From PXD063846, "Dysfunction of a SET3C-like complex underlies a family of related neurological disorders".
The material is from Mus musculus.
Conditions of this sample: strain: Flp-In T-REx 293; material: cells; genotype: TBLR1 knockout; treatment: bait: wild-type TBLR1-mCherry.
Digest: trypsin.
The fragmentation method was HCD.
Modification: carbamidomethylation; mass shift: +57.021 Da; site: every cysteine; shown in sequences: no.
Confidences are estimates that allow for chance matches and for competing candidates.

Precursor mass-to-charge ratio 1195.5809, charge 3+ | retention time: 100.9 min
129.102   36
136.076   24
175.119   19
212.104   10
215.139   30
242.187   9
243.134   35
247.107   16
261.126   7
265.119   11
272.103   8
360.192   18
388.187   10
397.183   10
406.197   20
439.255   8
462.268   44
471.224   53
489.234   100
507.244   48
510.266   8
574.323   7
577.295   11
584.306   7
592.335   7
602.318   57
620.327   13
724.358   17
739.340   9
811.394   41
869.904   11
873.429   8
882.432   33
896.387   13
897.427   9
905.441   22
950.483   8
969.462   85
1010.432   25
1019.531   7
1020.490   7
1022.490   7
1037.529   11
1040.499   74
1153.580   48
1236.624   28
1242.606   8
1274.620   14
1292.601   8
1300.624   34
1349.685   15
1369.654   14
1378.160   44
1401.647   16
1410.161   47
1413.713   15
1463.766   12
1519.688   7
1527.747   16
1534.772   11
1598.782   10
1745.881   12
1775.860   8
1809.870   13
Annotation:
mz,ion
175.119,y(1) +R
462.268,y(4) +STV
577.295,y(5) +D
724.358,y(6) +F
811.394,y(7) +S
882.432,y(8) +A
969.462,y(9) +S
1040.499,y(10) +A
1153.580,y(11) +L
1300.624,y(12) +M(ox)
1413.713,y(13) +L
1527.747,y(14) +N
1598.782,y(15) +A
1809.870,y(17) +PN
905.441,y(17)^2
1274.620,y(25)^2
243.134,b(2) +EI
406.197,b(3) +Y
507.244,b(4) +T
620.327,b(5) +I
1037.529,b(8) +KW(ox)S
1775.860,b(16)
1022.490,y(10)-18
1236.624,y(12)-64
1745.881,y(17)-64
1242.606,y(25)-64^2
1410.161,y(27)-18^2
388.187,b(3)-18
489.234,b(4)-18
602.318,b(5)-18
510.266,b(8)-18^2
215.139,a(2)
592.335,a(5)
212.104,NP internal
242.187,IK internal
247.107,YT-18 internal
261.126,LM(ox) internal
265.119,YT internal
397.183,NPNA internal
136.076,imm(Y)
Plausible peptides:
1. EIYTIKW(ox)SPTGPGTNNPNANLM(ox)LASASFDSTVR, probability 55%
2. none of these, probability 45%
Measured neutral mass: 3583.721 Da